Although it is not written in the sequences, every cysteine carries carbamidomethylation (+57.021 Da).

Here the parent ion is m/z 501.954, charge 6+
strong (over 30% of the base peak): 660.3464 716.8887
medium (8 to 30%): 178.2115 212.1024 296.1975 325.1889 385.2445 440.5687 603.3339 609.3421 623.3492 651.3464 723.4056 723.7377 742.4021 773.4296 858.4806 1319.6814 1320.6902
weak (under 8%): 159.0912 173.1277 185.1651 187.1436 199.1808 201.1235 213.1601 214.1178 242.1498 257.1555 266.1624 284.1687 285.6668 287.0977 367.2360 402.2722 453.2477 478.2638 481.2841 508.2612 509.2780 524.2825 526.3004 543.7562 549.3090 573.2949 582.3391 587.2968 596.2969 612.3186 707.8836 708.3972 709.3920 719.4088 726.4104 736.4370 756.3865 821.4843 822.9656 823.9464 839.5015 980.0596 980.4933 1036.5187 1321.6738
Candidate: VTIAQGGVLPNIQAVLLPK(+114.04)K(+114.04)TESHHK
Confidence: 0.40
Peak identities: 173.13: a2, 185.17: int(VL-CO), 201.12: b2, 212.10: int(PN), 213.16: int(VL), 214.12: int(GGV), 242.15: int(IQ), 266.16: y2-H2O, 284.17: y2, 296.20: b3-H2O, 325.19: int(LPN), 367.24: b4-H2O, 385.24: b4, 440.57: y9+++, 453.25: int(PNIQ), 478.26: y10+++, 508.26: y4, 524.28: int(PNIQA), 582.34: int(PK(+114.04)K(+114.04)), 609.34: b7-H2O, 623.35: int(PNIQAV), 651.35: y9-H2O++, 660.35: y9++, 707.88: y10-H2O++, 708.40: b8-H2O, 709.39: b8-NH3, 716.89: y10++, 723.41: y17+++, 723.74: y17+++ 13C, 726.41: b8, 773.43: y11++, 821.48: b9-H2O, 822.97: y12++, 839.50: b9, 858.48: y13++, 980.49: y7, 1319.68: y9, 1320.69: y9 13C

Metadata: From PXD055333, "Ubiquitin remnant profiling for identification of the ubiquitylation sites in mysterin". The sample originates from Homo sapiens. Conditions of this sample: strain: HEK293T; material: cells; genotype: mysterin RING finger and RZ finger mutant (H4014N/H4509A) overexpression; extract: K-ε-GG ubiquitin remnant peptide enrichment. Protease: trypsin. Fragmentation by HCD; spectra measured on Orbitrap Fusion Lumos.